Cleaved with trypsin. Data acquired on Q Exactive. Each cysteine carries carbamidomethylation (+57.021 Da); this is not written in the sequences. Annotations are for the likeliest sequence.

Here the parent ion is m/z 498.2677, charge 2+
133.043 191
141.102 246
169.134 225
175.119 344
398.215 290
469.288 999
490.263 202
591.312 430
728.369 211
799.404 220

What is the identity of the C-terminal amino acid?
Arginine, R.

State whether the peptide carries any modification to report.
Nope.

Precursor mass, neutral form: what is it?
Multiplying (m/z − 1.00728) by 2 gives a neutral mass of 994.521 Da.

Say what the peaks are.
y1 = 175.119; y4 = 490.263; y5 = 591.312; y6 = 728.369; y7 = 799.404; a2 = 169.134

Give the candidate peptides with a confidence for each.
VPAHTESVR (confidence 0.99)

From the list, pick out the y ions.
y1, y4, y5, y6 and y7.